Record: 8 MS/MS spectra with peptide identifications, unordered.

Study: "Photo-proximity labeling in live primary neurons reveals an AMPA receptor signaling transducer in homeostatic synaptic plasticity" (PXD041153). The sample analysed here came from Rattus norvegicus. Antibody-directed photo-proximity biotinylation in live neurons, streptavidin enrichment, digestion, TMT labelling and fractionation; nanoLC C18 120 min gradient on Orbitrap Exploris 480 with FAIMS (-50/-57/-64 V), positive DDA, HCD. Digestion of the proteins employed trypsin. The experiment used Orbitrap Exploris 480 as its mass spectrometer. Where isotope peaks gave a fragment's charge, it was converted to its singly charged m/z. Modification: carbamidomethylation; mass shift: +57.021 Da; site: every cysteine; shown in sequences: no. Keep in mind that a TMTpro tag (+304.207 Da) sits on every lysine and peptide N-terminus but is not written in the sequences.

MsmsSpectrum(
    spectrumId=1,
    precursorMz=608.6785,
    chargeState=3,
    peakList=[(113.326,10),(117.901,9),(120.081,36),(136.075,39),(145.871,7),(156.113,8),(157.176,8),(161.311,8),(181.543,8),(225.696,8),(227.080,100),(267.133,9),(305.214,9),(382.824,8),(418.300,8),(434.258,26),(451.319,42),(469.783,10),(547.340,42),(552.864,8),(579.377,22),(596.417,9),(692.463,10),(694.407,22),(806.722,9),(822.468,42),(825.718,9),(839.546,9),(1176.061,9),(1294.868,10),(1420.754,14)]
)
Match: ELFQYM[Oxidation]LQK
Confidence in the match: secure
Other candidates: nothing close
Mass error: -0.6 ppm; Precursor neutral mass: 1823.014 Da
Fragment ions: 120.081 -> immonium F, 136.075 -> immonium Y, 305.214 -> tag ion, 434.258 -> b1, 451.319 -> y1, 547.340 -> b2, 579.377 -> y2, 692.463 -> y3, 694.407 -> b3, 822.468 -> b4

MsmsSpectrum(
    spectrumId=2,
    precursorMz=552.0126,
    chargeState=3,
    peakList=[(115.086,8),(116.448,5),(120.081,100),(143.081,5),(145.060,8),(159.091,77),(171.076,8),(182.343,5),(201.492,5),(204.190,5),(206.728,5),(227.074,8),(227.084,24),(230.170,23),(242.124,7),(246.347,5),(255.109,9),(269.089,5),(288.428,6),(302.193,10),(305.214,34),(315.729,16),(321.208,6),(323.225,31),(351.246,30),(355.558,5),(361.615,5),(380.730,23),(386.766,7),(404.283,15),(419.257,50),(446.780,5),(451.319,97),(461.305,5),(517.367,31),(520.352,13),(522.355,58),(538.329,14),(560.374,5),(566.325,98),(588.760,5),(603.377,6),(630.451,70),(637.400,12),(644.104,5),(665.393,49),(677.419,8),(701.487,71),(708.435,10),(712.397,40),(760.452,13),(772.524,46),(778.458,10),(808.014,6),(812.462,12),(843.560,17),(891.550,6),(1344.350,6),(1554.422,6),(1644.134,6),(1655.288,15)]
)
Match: VLLAAAVCTK
Confidence in the match: secure
Other candidates: nothing close
Mass error: +0.9 ppm; Precursor neutral mass: 1653.016 Da
Fragment ions: 305.214 -> tag ion, 404.283 -> b1, 451.319 -> y1, 517.367 -> b2, 630.451 -> b3, 701.487 -> b4, 712.397 -> y3, 772.524 -> b5, 843.560 -> b6

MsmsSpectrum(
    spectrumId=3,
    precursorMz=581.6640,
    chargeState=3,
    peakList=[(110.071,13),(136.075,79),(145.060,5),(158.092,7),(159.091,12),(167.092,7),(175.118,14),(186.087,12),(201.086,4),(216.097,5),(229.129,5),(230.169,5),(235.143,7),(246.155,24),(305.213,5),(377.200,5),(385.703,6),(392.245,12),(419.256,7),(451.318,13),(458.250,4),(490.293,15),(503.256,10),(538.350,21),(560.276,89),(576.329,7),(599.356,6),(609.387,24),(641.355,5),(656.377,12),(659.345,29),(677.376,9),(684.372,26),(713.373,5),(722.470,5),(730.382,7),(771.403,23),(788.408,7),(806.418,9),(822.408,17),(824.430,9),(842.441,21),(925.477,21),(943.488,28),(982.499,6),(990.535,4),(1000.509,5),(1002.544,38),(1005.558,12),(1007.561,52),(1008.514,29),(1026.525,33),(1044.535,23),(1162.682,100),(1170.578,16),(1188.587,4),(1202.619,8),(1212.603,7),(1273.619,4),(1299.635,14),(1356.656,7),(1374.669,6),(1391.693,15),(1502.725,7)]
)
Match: SPSTESQLASK
Confidence in the match: probable
Other candidates: nothing close
Mass error: -0.3 ppm; Precursor neutral mass: 1741.970 Da
Fragment ions: 305.213 -> tag ion, 392.245 -> b1, 451.318 -> y1, 538.350 -> y2, 576.329 -> b3, 609.387 -> y3, 677.376 -> b4, 722.470 -> y4, 788.408 -> b5-H2O, 806.418 -> b5

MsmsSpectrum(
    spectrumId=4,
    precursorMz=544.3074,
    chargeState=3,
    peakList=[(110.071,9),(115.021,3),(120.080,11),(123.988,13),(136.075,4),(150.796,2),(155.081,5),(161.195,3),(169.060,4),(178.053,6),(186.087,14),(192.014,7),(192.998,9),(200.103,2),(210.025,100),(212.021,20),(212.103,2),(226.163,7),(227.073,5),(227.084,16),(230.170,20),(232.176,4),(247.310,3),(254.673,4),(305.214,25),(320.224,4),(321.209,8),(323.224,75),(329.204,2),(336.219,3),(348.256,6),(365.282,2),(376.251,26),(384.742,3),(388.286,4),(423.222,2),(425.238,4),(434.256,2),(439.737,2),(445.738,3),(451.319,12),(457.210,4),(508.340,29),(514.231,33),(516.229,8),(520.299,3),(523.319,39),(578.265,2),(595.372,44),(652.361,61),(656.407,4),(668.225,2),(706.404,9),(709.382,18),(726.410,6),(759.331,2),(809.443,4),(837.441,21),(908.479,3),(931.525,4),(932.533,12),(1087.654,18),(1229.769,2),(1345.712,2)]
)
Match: AFEGQAQSGK
Confidence in the match: secure
Other candidates: nothing close
Mass error: +2.0 ppm; Precursor neutral mass: 1629.900 Da
Fragment ions: 120.080 -> immonium F, 226.163 -> y1++, 254.673 -> y2++, 305.214 -> tag ion, 348.256 -> a1, 376.251 -> b1, 451.319 -> y1, 508.340 -> y2, 523.319 -> b2, 595.372 -> y3, 652.361 -> b3, 706.404 -> y4-NH3, 709.382 -> b4, 809.443 -> a5, 837.441 -> b5, 908.479 -> b6

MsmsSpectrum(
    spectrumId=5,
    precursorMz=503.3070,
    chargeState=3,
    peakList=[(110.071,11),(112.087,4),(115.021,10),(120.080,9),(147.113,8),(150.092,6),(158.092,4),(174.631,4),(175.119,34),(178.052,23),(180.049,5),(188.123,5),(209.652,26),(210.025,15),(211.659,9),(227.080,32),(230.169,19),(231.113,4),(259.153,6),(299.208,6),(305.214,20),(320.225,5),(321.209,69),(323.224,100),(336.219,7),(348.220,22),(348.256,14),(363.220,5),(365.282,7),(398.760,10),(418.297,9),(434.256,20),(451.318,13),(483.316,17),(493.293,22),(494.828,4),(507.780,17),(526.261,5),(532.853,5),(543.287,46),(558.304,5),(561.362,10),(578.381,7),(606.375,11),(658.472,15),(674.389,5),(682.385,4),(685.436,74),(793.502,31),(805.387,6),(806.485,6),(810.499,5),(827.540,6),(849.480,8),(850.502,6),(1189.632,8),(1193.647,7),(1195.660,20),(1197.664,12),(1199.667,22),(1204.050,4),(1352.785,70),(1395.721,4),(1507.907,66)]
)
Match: IKDVGPDR
Confidence in the match: probable
Other candidates: nothing close
Mass error: -1.6 ppm; Precursor neutral mass: 1506.899 Da
Fragment ions: 112.087 -> immonium R-NH3, 158.092 -> y1-NH3, 175.119 -> y1, 305.214 -> tag ion, 418.297 -> b1, 483.316 -> b3++, 526.261 -> y5-NH3, 532.853 -> b4++, 543.287 -> y5, 561.362 -> b5++, 1507.907 -> precursor

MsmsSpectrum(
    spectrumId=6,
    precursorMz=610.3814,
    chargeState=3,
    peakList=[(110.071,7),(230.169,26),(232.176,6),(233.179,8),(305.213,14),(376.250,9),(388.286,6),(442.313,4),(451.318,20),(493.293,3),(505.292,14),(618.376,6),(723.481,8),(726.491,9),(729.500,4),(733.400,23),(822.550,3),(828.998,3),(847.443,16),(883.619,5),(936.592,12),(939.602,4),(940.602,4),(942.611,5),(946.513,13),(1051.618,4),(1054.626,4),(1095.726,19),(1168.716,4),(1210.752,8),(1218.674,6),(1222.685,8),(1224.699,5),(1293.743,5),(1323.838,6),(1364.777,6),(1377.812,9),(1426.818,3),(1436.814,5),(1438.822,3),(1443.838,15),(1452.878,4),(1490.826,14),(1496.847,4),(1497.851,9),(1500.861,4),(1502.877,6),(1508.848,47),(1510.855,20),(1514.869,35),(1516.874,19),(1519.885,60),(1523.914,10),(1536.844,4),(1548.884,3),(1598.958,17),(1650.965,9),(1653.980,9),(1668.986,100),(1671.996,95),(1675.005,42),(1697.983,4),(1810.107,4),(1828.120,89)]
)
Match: AEIDNVKK
Confidence in the match: probable
Other candidates: nothing close
Mass error: -0.9 ppm; Precursor neutral mass: 1828.122 Da
Fragment ions: 305.213 -> tag ion, 376.250 -> b1, 442.313 -> y2++, 451.318 -> y1, 505.292 -> b2, 618.376 -> b3, 733.400 -> b4, 847.443 -> b5, 883.619 -> y2, 946.513 -> b6

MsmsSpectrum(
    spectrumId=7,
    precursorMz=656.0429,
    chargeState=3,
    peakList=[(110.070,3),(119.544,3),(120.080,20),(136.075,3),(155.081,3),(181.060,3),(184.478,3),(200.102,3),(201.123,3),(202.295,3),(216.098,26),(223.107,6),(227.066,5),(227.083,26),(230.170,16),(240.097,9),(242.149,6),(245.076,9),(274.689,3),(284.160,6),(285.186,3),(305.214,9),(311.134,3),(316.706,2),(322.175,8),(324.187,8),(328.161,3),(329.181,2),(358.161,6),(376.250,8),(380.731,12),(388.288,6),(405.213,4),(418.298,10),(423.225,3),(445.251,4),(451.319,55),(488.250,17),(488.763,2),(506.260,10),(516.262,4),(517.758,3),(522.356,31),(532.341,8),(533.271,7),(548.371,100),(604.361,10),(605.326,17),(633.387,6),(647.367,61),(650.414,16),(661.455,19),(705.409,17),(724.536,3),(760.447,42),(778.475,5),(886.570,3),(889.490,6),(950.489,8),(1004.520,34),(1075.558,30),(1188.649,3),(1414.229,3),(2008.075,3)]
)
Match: LNDLEDALQQAK
Confidence in the match: secure
Other candidates: nothing close
Mass error: +2.1 ppm; Precursor neutral mass: 1965.107 Da
Fragment ions: 305.214 -> tag ion, 328.161 -> internal QQA, 358.161 -> internal DLE, 418.298 -> b1, 451.319 -> y1, 522.356 -> y2, 532.341 -> b2, 633.387 -> y3-NH3, 647.367 -> b3, 650.414 -> y3, 760.447 -> b4, 778.475 -> y4, 889.490 -> b5, 1004.520 -> b6, 1075.558 -> b7, 1188.649 -> b8

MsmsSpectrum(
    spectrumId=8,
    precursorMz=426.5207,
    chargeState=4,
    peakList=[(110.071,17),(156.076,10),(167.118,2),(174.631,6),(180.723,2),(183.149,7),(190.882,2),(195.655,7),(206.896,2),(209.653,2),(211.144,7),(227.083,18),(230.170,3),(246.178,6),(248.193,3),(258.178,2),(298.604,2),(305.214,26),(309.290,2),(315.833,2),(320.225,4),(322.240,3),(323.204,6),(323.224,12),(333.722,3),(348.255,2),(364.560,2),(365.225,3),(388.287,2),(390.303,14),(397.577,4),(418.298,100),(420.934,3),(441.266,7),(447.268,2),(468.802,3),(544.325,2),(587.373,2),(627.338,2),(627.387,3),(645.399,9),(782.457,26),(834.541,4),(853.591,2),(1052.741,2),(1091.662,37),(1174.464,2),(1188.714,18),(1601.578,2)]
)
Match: IPPPLVHGKH
Confidence in the match: secure
Other candidates: nothing close
Mass error: -0.1 ppm; Precursor neutral mass: 1702.054 Da
Fragment ions: 110.071 -> immonium H, 156.076 -> y1, 183.149 -> internal PL-CO, 211.144 -> internal PL, 305.214 -> tag ion, 323.204 -> y3++, 364.560 -> y7+++, 390.303 -> a1, 418.298 -> b1, 441.266 -> y5++, 447.268 -> internal PLVH, 544.325 -> internal PPLVH, 627.387 -> y3-H2O, 645.399 -> y3, 782.457 -> y4, 1091.662 -> y7, 1188.714 -> y8